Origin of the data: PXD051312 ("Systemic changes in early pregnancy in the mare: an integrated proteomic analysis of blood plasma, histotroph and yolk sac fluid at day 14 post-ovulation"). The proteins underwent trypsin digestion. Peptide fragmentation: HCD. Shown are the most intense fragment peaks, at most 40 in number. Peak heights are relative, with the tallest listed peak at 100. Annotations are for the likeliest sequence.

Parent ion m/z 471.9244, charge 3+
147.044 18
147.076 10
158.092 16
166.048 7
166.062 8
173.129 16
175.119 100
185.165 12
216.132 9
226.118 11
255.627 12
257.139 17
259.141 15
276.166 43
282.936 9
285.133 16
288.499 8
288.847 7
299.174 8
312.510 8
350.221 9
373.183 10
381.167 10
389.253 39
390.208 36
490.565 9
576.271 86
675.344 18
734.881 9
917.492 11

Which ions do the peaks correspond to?
158.092 -> y1-NH3 | 175.119 -> y1 | 185.165 -> a2 | 257.139 -> int(HF-CO) | 259.141 -> y2-NH3 | 276.166 -> y2 | 285.133 -> int(HF) | 350.221 -> b3 | 373.183 -> y3-NH3 | 390.208 -> y3 | 576.271 -> y5 | 675.344 -> y6 | 917.492 -> y8

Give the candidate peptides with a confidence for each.
VLHFNKVADNTR (prob. 99%)

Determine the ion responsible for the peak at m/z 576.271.
m/z 576.271 is y5: the last 5 residues (ADNTR), charge 1+.

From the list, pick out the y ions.
y1, y2, y3, y5, y6 and y8.